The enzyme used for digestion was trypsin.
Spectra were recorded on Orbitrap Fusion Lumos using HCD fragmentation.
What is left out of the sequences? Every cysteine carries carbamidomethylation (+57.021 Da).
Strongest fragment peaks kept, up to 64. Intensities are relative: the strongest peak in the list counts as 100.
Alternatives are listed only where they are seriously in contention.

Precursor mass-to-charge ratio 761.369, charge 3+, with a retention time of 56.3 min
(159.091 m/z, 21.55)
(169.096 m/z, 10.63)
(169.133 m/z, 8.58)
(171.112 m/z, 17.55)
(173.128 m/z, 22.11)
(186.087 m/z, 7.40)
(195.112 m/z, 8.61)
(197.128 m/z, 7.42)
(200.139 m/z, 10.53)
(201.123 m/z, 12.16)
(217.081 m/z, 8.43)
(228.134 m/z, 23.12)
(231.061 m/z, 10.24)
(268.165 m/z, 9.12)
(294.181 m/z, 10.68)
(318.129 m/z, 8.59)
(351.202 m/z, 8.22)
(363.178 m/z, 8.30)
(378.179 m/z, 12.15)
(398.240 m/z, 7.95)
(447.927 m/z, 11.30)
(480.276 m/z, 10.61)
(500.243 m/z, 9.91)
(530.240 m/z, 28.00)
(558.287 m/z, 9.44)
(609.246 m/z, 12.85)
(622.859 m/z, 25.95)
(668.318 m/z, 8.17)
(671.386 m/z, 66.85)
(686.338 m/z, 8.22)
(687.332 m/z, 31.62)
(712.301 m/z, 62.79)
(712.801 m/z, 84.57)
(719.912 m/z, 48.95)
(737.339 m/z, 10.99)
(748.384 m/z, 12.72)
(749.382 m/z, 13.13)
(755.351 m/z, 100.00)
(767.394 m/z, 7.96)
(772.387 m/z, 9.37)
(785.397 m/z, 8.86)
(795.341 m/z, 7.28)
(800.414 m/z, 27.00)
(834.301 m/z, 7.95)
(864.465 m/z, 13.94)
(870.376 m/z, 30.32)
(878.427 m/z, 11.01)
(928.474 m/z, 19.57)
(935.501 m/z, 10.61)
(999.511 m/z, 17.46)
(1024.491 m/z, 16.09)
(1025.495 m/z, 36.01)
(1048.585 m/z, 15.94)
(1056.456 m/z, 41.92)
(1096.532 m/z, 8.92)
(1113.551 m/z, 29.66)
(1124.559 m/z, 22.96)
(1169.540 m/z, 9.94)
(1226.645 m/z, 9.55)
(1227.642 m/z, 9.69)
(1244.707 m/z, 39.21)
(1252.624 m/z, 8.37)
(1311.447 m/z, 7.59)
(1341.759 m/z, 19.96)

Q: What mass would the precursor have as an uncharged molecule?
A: Neutral mass: 2281.085 Da; formula: (m/z − 1.00728) × 3.

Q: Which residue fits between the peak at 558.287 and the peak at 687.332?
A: Gap 129.045: glutamate (E), residue mass 129.043.

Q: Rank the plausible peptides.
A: KTVNDELQANIWDPQHMDK - 0.99

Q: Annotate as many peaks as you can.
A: 530.240 -> y4, 755.351 -> y6, 378.179 -> y6^2+, 870.376 -> y7, 1056.456 -> y8, 1169.540 -> y9, 558.287 -> b5, 687.332 -> b6, 800.414 -> b7, 928.474 -> b8, 999.511 -> b9, 1113.551 -> b10, 1226.645 -> b11, 737.339 -> y6-H2O, 1096.532 -> b10-NH3, 363.178 -> int PQH, 609.246 -> int PQHMD, 159.091 -> Imm-W, 1227.642 -> b11 13C

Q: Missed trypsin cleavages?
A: Missed cleavage count: 1; located after K1.

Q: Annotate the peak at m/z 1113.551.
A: mz=1113.551; ion=b10; description=the first 10 residues (KTVNDELQAN), charge 1+

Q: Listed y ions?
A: y4, y6, y7, y8 and y9.